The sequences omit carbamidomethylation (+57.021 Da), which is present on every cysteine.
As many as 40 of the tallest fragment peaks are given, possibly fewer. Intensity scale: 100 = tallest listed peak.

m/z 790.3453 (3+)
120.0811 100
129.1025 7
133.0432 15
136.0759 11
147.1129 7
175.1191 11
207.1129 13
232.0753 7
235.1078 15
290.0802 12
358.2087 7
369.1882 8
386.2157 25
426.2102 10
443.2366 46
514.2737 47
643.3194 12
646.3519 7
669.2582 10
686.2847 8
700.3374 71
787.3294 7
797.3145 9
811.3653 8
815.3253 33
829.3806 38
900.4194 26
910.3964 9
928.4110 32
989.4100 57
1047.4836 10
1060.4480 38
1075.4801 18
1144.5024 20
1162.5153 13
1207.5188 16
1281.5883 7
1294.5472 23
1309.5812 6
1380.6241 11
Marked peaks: 175.12 y1+ +R; 386.22 y4+ +PGG; 443.24 y5+ +G; 514.27 y6+ +A; 643.32 y7+ +E; 700.34 y8+ +G; 829.38 y9+ +E; 989.41 y10+ +C; 1060.45 y11+ +A; 1207.52 y12+ +F; 1294.55 y13+ +S; 815.33 b7+; 928.41 b8+ +L; 1075.48 b9+ +F; 1162.52 b10+ +S; 1309.58 b11+ +F; 1380.62 b12+ +A; 369.19 y4-NH3+; 426.21 y5-NH3+; 811.37 y9-H2O+; 669.26 b6-H2O+; 797.31 b7-H2O+; 910.40 b8-H2O+; 1144.50 b10-H2O+; 787.33 a7+; 900.42 a8+; 1047.48 a9+; 1281.59 a11+; 207.11 internal FS-CO; 232.08 internal AC; 235.11 internal FS; 290.08 internal CE; 120.08 imm F; 133.04 imm C(cam)
Peptide candidates:
1) EDGRDNQLFSFACEGEAGPGGR (0.99)
Mods: only the fixed ones
Backbone bonds with an ion: 13 of 21
Neutral mass: 2368.014 Da
Order taken from the database: E1-Q7, P19-G21

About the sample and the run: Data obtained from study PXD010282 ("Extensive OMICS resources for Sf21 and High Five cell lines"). Organisms in this study: Spodoptera frugiperda and Trichoplusia ni. Sample conditions: strain: Sf21; material: cells; extract: tryptic peptides, high pH reversed-phase prefractionated; method: MaxQuant Andromeda peak list, HCD FTMS. Protein cleavage by trypsin. These are deconvoluted peaks, so an ion of higher charge, the precursor included, can appear at its 1+ m/z.